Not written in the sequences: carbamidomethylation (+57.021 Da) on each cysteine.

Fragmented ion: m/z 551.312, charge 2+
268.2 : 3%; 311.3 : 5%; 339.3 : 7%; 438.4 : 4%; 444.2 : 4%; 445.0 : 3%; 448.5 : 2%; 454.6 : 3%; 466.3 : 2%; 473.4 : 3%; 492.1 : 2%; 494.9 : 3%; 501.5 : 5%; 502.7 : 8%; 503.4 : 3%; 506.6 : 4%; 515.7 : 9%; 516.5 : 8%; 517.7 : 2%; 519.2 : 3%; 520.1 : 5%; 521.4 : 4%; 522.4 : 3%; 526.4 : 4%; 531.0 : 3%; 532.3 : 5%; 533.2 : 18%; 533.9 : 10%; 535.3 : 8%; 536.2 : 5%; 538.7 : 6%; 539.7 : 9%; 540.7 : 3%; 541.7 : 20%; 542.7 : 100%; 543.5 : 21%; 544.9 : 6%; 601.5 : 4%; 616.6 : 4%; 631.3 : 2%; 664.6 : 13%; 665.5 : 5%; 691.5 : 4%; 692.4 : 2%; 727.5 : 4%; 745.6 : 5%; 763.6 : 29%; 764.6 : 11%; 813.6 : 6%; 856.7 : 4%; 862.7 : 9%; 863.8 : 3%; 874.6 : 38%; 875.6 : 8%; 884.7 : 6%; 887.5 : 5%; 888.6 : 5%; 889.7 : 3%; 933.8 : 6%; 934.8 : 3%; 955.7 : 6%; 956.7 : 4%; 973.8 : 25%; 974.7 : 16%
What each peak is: y5 501.5, y6 616.6, y7 745.6, y8 874.6, y9 973.8, b5 601.5, b7 813.6, b8 884.7, b3-H2O 339.3, prec-H2O 2+ 542.7, y8 M+1 875.6, y9 M+1 974.7
Putative peptide: KVEEDVLAAK
ID confidence: 99%
Mods: none | Intensity explained: 41% | Backbone bonds with an ion: 7 of 9 | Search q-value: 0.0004 | Order not shown by the fragments: V6-L7, A9-K10

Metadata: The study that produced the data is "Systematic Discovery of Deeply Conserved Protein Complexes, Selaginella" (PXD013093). Species sampled: Selaginella moellendorffii. Conditions of this sample: run type: fraction series; material: green tissue; extract: native protein extract, size exclusion chromatography; fraction: SEC fraction 30. The peptides come from proteins digested with trypsin. Instrument used: Orbitrap Fusion Lumos. Fragment tolerance: 0.5 m/z.